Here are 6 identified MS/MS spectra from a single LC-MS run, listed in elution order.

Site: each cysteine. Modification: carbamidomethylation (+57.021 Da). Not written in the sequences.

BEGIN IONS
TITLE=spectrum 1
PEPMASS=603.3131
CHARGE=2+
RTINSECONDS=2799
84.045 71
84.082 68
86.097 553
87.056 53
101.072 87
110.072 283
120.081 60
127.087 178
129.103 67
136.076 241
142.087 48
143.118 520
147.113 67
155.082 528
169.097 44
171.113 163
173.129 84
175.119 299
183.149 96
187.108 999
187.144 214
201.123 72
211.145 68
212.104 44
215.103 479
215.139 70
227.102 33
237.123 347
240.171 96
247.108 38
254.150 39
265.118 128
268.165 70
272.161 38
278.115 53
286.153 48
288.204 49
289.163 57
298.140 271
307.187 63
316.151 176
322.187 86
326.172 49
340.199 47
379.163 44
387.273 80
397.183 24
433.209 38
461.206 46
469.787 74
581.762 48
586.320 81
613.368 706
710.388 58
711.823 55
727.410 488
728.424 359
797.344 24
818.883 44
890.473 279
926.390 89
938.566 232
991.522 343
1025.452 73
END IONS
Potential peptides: {"DVTYNPEVIR": "99%"}
Marked peaks: 84.045 = imm(E-H2O), 86.097 = imm(L/I), 87.056 = imm(N), 136.076 = imm(Y), 173.129 = int VT-CO, 175.119 = y(1), 187.108 = a(2), 201.123 = int VT, 212.104 = int NP, 215.103 = b(2), 227.102 = int PE, 237.123 = int TY-CO, 247.108 = int TY-H2O, 265.118 = int TY, 278.115 = int YN, 288.204 = y(2), 298.140 = b(3)-H2O, 307.187 = y(5)^2, 316.151 = b(3), 326.172 = int PEV, 379.163 = int TYN, 387.273 = y(3), 461.206 = b(4)-H2O, 613.368 = y(5), 710.388 = y(6)-NH3, 727.410 = y(6), 890.473 = y(7), 991.522 = y(8)

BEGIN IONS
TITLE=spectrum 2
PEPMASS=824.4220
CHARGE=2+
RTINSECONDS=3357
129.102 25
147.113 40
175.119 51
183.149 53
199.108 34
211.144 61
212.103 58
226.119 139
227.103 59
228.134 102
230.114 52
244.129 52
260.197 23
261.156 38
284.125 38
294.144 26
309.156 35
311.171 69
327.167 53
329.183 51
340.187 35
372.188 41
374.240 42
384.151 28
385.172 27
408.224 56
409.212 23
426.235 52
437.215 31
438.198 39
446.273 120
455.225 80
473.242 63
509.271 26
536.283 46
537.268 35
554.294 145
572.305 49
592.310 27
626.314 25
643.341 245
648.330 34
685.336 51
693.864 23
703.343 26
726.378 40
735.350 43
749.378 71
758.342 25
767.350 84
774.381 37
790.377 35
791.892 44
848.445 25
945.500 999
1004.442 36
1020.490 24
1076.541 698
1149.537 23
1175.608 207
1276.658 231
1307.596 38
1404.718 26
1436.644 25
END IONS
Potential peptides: {"GSVQTVMPVTSDSAIR": "99%"}
Marked peaks: 175.119 = y(1), 212.103 = int QT-H2O, 226.119 = b(3)-H2O, 228.134 = int VQ, 230.114 = int QT, 244.129 = b(3), 311.171 = int VQT-H2O, 329.183 = int VQT, 372.188 = b(4), 446.273 = y(4), 455.225 = b(5)-H2O, 554.294 = b(6)-H2O, 572.305 = b(6), 648.330 = y(6), 685.336 = b(7)-H2O, 703.343 = b(7), 749.378 = y(7), 848.445 = y(8), 945.500 = y(9), 1076.541 = y(10), 1175.608 = y(11), 1276.658 = y(12), 1404.718 = y(13)
Looks chimeric with: LPEGTEMVM[+15.9949]PGDNLK [z=2] - 147.113 = y(1), 211.144 = b(2), 260.197 = y(2), 340.187 = b(3), 374.240 = y(3), 643.341 = y(6), 758.342 = b(7), 790.377 = y(7), 1004.442 = b(9), 1020.490 = y(9), 1307.596 = y(12), 1436.644 = y(13)

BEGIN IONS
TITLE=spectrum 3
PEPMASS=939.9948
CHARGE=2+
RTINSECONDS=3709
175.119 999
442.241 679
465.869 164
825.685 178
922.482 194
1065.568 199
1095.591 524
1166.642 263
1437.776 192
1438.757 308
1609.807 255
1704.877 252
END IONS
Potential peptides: {"LRGDAAEAPLAPQWVER": "90%"}
Marked peaks: 175.119 = y(1), 442.241 = b(4), 1065.568 = b(11), 1095.591 = y(9), 1166.642 = y(10), 1437.776 = y(13), 1609.807 = y(15), 1704.877 = b(16)

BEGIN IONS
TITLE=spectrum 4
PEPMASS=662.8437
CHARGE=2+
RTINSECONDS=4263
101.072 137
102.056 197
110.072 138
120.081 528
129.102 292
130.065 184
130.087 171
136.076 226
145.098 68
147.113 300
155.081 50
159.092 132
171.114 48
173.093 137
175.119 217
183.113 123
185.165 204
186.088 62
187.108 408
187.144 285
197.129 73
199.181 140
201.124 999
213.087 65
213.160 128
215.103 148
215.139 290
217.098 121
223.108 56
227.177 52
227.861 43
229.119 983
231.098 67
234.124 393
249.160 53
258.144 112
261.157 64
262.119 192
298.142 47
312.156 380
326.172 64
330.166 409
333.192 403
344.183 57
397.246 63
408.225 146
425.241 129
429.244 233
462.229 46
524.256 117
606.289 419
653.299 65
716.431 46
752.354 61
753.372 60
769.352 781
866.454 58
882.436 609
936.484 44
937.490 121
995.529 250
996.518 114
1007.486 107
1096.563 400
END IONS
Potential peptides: {"VETLLYGSEWK": "99%"}
Marked peaks: 102.056 = imm(E), 129.102 = y(1)-H2O, 130.087 = y(1)-NH3, 136.076 = imm(Y), 147.113 = y(1), 159.092 = imm(W), 187.144 = int TL-CO, 197.129 = int TL-H2O, 199.181 = int LL-CO, 201.124 = a(2), 213.087 = int ET-H2O, 215.139 = int TL, 227.177 = int LL, 229.119 = b(2), 231.098 = int ET, 312.156 = b(3)-H2O, 326.172 = int ETL-H2O, 330.166 = b(3), 333.192 = y(2), 344.183 = int ETL, 425.241 = b(4)-H2O, 606.289 = y(5), 769.352 = y(6), 882.436 = y(7), 995.529 = y(8), 1096.563 = y(9)

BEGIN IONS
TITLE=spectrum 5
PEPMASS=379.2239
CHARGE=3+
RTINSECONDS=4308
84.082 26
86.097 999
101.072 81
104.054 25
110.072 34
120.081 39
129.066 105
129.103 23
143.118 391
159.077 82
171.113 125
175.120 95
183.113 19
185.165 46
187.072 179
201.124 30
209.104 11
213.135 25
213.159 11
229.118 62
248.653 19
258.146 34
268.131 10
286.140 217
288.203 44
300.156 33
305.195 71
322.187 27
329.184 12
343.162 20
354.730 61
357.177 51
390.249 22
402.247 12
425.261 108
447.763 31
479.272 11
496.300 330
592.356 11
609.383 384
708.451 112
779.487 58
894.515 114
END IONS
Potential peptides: {"AGIDAVLAHIR": "99%"}
Marked peaks: 86.097 = imm(L/I), 101.072 = a(2), 110.072 = imm(H), 129.066 = b(2), 143.118 = int GI-CO, 159.077 = int DA-CO, 171.113 = int GI, 175.120 = y(1), 185.165 = int VL-CO, 187.072 = int DA, 201.124 = int ID-CO, 209.104 = int AH, 213.135 = y(3)^2, 213.159 = int VL, 229.118 = int ID, 248.653 = y(4)^2, 286.140 = int GID, 288.203 = y(2), 300.156 = int IDA, 305.195 = y(5)^2, 322.187 = int LAH, 329.184 = a(4), 354.730 = y(6)^2, 357.177 = b(4), 390.249 = y(7)^2, 425.261 = y(3), 447.763 = y(8)^2, 479.272 = y(4)-NH3, 496.300 = y(4), 592.356 = y(5)-NH3, 609.383 = y(5), 708.451 = y(6), 779.487 = y(7), 894.515 = y(8)

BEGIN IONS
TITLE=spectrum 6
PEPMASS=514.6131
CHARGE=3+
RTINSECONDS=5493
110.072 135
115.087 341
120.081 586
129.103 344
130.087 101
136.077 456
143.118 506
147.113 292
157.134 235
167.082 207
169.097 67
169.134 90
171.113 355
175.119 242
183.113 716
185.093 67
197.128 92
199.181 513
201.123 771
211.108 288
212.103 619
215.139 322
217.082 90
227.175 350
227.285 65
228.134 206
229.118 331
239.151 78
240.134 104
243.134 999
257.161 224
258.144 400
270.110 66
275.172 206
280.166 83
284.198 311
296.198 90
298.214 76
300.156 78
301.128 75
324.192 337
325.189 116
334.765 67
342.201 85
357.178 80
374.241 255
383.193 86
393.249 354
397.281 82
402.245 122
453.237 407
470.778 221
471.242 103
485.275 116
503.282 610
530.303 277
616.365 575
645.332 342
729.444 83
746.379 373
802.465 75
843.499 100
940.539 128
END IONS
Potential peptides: {"EVLEMPNLIEVQK": "99%"}
Marked peaks: 129.103 = y(1)-H2O, 130.087 = y(1)-NH3, 147.113 = y(1), 201.123 = a(2), 211.108 = b(2)-H2O, 229.118 = b(2), 257.161 = y(2)-H2O, 258.144 = y(2)-NH3, 275.172 = y(2), 324.192 = b(3)-H2O, 325.189 = int PNL, 342.201 = b(3), 357.178 = int EVQ, 374.241 = y(3), 453.237 = b(4)-H2O, 470.778 = y(8)^2, 471.242 = b(4), 485.275 = y(4)-H2O, 503.282 = y(4), 616.365 = y(5), 729.444 = y(6), 843.499 = y(7), 940.539 = y(8)
Looks chimeric with: AVLLLGEVTNGALNR [z=3] - 171.113 = b(2), 175.119 = y(1), 284.198 = b(3), 397.281 = b(4), 402.245 = y(3), 530.303 = y(5)

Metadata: This sample is of Paracoccus denitrificans PD1222 origin. Recorded for this sample: strain: PD1222; material: cells; time: mid-exponential phase; extract: SDS lysate, tryptic peptides (SP3). Cleavage enzyme: trypsin. The peptides were measured on Q Exactive.